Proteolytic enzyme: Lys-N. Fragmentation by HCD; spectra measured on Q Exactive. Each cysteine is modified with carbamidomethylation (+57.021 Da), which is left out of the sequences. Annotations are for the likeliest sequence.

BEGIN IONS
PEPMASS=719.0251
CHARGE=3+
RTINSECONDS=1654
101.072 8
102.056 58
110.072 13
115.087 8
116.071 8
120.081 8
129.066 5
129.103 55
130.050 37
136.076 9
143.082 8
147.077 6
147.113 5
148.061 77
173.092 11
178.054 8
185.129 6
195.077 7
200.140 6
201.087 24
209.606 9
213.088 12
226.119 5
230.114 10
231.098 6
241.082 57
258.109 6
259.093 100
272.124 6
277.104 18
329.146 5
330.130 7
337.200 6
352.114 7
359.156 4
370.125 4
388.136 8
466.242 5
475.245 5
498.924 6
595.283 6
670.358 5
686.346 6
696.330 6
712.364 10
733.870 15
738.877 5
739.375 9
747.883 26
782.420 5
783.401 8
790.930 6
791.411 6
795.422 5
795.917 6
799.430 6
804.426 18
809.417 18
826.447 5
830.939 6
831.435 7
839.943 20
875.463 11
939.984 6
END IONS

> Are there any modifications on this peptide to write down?
No, there is none to report.

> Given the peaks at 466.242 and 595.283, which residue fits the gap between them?
The gap comes to 129.041. The residue that fits is glutamate (E), residue mass 129.043.

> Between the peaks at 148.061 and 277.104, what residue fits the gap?
Gap of 129.043 observed, consistent with residue mass 129.043 for glutamate (E).

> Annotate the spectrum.
101.072 = immonium Q, 102.056 = immonium E, 110.072 = immonium H, 115.087 = internal AA-CO, 130.050 = y1-H2O, 143.082 = internal AA, 148.061 = y1, 173.092 = internal EA-CO, 185.129 = internal AL, 200.140 = b2, 201.087 = internal EA, 213.088 = internal ET-H2O, 230.114 = internal QT, 231.098 = internal ET, 258.109 = internal QE, 259.093 = y2-H2O, 272.124 = internal AAE, 277.104 = y2, 329.146 = internal QEA, 330.130 = internal AEE, 337.200 = b3, 359.156 = internal TQE, 388.136 = y3-H2O, 466.242 = b4, 595.283 = b5, 696.330 = b6, 712.364 = b12++, 738.877 = b13-H2O++, 739.375 = b13-NH3++, 747.883 = b13++, 791.411 = b7-H2O, 795.422 = b14-H2O++, 795.917 = b14-NH3++, 804.426 = b14++, 809.417 = b7, 830.939 = b15-H2O++, 831.435 = b15-NH3++, 839.943 = b15++, 875.463 = b16++, 939.984 = b17++

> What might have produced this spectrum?
1. KAHEETIKQTQEALAAEEE, secure

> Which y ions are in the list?
y1 and y2.

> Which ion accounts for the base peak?
The peak at m/z 259.093 comes from y2-H2O, that is, the last 2 residues (EE), charge 1+ after loss of water.

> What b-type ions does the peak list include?
b2, b3, b4, b5, b6, b7, b12, b13, b14, b15, b16 and b17.

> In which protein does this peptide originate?
Paramyosin (A0A1I8H0I2), residues 1043 to 1061; number of other genes with the same peptide: 10.